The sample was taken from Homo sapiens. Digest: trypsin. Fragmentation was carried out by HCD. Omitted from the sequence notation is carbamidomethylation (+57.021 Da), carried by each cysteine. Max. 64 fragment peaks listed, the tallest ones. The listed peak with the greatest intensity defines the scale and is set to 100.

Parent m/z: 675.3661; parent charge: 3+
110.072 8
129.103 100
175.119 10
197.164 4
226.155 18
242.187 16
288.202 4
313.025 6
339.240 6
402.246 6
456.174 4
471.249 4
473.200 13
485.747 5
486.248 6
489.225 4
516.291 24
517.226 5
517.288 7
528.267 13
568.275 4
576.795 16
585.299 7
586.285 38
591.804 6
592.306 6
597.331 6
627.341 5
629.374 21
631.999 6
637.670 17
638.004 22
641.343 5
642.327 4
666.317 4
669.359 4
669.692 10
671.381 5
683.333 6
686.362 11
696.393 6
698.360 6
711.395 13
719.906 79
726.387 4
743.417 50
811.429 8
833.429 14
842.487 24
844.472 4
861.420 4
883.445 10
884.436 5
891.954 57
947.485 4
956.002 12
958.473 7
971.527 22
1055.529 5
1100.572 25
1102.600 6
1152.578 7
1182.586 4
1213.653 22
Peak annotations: 175.119 (y1), 226.155 (PK internal), 242.187 (b2), 288.202 (y2), 339.240 (PKL internal), 402.246 (y3), 471.249 (LEEV internal), 473.200 (KNN(deam)D internal), 516.291 (y4), 568.275 (b5-H2O), 586.285 (b5), 591.804 (b10^2), 592.306 (b10^2+i), 629.374 (y5), 637.670 (y16^3), 638.004 (y16^3+i), 641.343 (b11^2), 666.317 (b6-NH3), 669.359 (parent-H2O^3), 669.692 (parent-NH3^3), 671.381 (y11^2), 683.333 (b6), 696.393 (PKLEEV internal), 698.360 (b12^2), 711.395 (y12-NH3^2), 719.906 (y12^2), 726.387 (y6-NH3), 743.417 (y6), 811.429 (b7), 842.487 (y7), 883.445 (y15-NH3^2), 891.954 (y15^2), 947.485 (y16-NH3^2), 956.002 (y16^2), 971.527 (y8), 1100.572 (y9), 1213.653 (y10)
Proposed peptide: IKNN(deam)DPKLEEVNLNNIR (toss-up, 50%) or IKN(deam)NDPKLEEVNLNNIR (toss-up, 50%)
From protein: Tropomodulin-1 (TMOD1, P28289); Position in protein: 190-206; Protein's organism: Homo sapiens; Measured neutral mass: 2023.076 Da